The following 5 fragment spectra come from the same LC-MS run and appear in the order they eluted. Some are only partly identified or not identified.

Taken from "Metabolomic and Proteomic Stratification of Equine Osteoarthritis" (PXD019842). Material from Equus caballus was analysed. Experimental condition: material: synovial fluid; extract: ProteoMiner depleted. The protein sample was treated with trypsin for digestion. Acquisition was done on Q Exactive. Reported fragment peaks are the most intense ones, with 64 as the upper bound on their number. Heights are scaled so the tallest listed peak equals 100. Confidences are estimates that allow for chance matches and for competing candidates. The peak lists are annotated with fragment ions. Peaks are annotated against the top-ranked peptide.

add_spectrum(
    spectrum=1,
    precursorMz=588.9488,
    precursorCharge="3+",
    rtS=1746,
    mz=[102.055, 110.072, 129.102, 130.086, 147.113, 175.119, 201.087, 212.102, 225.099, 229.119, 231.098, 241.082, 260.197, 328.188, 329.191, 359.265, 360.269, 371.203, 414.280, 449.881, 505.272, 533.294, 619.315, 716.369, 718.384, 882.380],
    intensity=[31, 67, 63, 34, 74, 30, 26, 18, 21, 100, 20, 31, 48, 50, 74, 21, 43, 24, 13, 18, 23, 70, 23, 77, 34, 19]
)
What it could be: no reliable match

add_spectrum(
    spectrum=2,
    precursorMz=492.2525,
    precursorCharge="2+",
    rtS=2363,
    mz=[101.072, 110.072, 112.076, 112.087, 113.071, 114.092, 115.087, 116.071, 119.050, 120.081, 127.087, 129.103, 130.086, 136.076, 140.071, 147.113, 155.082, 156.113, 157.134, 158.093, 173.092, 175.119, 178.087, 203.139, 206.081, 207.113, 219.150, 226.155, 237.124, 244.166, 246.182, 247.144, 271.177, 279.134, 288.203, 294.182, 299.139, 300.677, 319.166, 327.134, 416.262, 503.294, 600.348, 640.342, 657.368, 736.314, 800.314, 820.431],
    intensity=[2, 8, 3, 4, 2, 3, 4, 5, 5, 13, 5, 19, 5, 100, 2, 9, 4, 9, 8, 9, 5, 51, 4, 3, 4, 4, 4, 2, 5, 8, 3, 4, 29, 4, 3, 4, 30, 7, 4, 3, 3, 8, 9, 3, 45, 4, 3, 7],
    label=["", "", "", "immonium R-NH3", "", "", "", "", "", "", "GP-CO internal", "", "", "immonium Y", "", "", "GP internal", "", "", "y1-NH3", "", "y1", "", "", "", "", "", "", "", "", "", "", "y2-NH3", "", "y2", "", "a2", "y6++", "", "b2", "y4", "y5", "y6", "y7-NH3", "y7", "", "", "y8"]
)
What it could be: {"YYGPSGALR": "99%"}

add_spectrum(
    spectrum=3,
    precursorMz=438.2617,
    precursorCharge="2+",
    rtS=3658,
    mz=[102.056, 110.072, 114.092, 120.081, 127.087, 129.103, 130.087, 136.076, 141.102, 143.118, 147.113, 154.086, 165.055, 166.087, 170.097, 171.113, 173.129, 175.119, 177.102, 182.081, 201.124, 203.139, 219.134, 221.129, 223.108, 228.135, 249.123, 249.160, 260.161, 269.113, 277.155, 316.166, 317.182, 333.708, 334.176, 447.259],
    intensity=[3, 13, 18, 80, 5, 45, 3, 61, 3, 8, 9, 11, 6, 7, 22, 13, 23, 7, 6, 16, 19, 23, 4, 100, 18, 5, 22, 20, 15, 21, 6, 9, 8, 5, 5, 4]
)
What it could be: unknown

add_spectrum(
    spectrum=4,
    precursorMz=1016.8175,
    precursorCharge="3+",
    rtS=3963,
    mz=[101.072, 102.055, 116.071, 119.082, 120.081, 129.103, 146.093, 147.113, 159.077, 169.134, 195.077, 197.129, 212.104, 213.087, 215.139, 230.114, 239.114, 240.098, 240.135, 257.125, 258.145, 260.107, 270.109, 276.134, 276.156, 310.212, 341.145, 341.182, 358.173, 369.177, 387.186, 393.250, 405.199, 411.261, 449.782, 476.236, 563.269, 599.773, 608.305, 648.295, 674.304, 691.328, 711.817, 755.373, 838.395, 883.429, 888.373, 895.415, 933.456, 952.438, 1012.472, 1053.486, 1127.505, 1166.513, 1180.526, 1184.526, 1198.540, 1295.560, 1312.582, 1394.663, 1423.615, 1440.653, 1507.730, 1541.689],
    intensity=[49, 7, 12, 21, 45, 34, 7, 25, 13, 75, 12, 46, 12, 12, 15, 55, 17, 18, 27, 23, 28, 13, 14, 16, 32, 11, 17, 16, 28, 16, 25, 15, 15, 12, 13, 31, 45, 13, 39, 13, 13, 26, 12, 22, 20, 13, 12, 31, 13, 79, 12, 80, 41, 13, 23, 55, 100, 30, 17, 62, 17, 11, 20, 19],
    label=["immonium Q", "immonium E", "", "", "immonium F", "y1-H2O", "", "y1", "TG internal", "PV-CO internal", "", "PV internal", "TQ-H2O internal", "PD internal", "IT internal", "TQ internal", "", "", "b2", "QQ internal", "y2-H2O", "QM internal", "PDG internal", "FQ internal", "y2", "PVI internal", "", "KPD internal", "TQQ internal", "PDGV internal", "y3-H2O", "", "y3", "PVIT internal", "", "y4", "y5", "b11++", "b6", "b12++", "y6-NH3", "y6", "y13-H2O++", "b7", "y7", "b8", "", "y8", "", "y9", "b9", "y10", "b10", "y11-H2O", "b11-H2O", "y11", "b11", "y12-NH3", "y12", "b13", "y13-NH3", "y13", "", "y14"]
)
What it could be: {"(pyro)-QKPDGVFQEDAPVITQQMTGGFQSAEEK": "99%"}

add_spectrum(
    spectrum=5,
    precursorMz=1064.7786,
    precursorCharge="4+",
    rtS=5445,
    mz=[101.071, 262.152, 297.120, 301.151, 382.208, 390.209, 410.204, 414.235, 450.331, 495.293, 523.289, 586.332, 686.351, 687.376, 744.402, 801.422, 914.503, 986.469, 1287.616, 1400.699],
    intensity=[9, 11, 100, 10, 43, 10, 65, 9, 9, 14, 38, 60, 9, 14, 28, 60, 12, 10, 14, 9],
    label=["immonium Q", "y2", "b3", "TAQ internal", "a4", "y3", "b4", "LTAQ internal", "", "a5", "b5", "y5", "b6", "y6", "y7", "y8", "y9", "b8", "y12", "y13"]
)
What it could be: {"(pyro)-QGQIIYNWQGAQSTQDEVAASAILTAQLDEELGGTPVQSR": "90%"}